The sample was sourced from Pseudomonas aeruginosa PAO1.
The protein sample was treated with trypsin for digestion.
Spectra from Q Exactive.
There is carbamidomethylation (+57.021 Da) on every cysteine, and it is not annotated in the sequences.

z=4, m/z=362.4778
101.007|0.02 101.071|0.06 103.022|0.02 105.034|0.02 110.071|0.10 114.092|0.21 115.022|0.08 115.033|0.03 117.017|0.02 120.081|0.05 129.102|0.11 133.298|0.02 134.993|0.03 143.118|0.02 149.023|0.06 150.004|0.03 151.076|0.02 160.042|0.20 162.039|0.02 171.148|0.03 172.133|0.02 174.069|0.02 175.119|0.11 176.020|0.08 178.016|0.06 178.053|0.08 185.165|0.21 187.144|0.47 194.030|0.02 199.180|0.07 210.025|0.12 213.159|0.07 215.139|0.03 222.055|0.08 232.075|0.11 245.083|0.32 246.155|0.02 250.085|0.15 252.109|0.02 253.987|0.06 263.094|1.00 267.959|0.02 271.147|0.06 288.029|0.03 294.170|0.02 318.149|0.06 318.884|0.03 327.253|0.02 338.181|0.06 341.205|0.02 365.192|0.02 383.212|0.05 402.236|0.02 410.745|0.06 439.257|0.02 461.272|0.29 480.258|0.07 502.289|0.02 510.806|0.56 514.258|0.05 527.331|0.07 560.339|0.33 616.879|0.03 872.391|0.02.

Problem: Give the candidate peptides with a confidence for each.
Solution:
  TLLVVTHRPALAR (confidence 99%)

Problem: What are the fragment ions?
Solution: y9^2 510.806, a2 187.144, y10^2 560.339, y8^2 461.272, y1 175.119, Imm-H 110.071, y5 527.331, VTH internal 338.181, y7^2 410.745, b2 215.139, y11^2 616.879, y2 246.155, y9-17^2 502.289, y7-17^2 402.236

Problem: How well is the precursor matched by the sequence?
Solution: theoretical_mz=362.4780; error=-0.7 ppm.

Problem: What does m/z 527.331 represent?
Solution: For m/z 527.331, the assignment is y5: the last 5 residues (PALAR), charge 1+.